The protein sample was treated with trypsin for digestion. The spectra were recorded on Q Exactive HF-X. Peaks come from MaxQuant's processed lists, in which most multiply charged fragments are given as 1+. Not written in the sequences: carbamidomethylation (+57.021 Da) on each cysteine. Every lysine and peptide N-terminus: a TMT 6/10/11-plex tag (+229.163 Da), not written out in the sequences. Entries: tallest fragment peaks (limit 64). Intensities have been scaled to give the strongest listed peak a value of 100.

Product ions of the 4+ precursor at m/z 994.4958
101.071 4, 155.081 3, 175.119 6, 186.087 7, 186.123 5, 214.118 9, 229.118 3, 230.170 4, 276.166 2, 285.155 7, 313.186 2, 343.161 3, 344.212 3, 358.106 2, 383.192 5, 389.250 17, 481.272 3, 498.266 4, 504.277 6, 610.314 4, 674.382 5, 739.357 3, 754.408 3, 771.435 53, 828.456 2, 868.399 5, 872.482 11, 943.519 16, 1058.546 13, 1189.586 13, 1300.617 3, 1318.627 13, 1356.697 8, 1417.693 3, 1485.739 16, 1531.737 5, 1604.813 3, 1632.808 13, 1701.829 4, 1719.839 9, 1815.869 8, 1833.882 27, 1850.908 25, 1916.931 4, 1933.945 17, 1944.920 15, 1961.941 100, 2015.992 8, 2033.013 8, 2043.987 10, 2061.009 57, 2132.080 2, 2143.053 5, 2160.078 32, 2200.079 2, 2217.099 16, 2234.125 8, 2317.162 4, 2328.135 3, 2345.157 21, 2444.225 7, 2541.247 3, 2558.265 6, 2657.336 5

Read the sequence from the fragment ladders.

Given a precursor m/z of 994.4958 and a charge of 4+, the neutral mass equals 3973.954 Da.

y ions, from the C-terminus, starting at water plus a proton (19.018):
y1 175.119: +156.101 = R
y2 276.166: +101.047 = T
y3 389.250: +113.084 = L/I
y4 504.277: +115.027 = D
y6 674.382: +170.105 = a gap that fits A + V, or G + L/I (order open)
y7 771.435: +97.053 = P
y8 872.482: +101.047 = T
y9 943.519: +71.037 = A
y10 1058.546: +115.027 = D
y11 1189.586: +131.040 = M
y12 1318.627: +129.041 = E
y13 1417.693: +99.066 = V
y14 1531.737: +114.044 = N
Last y -> MH+ (whole peptide): 2443.22 = a gap that this step does not resolve

b series | from N-terminus | start H+ (1.007):
b1 344.212: +343.205 = N with the terminal +229.16
b2 481.272: +137.060 = H
b3 610.314: +129.042 = E
b4 739.357: +129.043 = E
b5 868.399: +129.042 = E
b7 1356.697: +488.298 = a gap that fits K(+229.16) + M (order open)
b8 1485.739: +129.042 = E
b9 1632.808: +147.069 = F
b10 1719.839: +87.031 = S
b11 1833.882: +114.043 = N
b12 1961.941: +128.059 = Q
b13 2061.009: +99.068 = V
b14 2160.078: +99.069 = V
b15 2217.099: +57.021 = G
b16 2345.157: +128.058 = Q
b17 2444.225: +99.068 = V
b18 2558.265: +114.040 = N
b19 2657.336: +99.071 = V

These steps get as far as NHEEE[gap 488.298]EFSNQVVGQVNVEMDATP[gap 170.105]DLTR, leaving the gaps open. L is written for L/I.

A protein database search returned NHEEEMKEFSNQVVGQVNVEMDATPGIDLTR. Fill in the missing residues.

488.298 = MK[TMT6plex] (calculated 488.298)
170.105 = GI (calculated 170.106)
The whole peptide comes to 3973.956 Da, against 3973.954 measured.

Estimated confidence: secure
Matched peaks:
ion	m/z
y1	175.119
y2	276.166
y3	389.250
y4	504.277
y6	674.382
y7	771.435
y8	872.482
y9	943.519
y10	1058.546
y11	1189.586
y12	1318.627
y13	1417.693
y14	1531.737
b1	344.212
b2	481.272
b3	610.314
b4	739.357
b5	868.399
b7	1356.697
b8	1485.739
b9	1632.808
b10	1719.839
b11	1833.882
b12	1961.941
b13	2061.009
b14	2160.078
b15	2217.099
b16	2345.157
b17	2444.225
b18	2558.265
b19	2657.336
y3-H2O 2+	186.123
y7-NH3	754.408
y12-H2O	1300.617
b10-H2O	1701.829
b12-NH3	1944.920
b13-NH3	2043.987
b14-NH3	2143.053
b15-NH3	2200.079
b16-NH3	2328.135
b18-NH3	2541.247
a9	1604.813
a12	1933.945
a13	2033.013
a14	2132.080
a16	2317.162
internal PG	155.081
internal GQ	186.087
internal VN	214.118
internal VE	229.118
internal VGQ	285.155
internal VNV	313.186
internal NVE	343.161
internal PGID	383.192
imm. Q	101.071
tag ion	230.170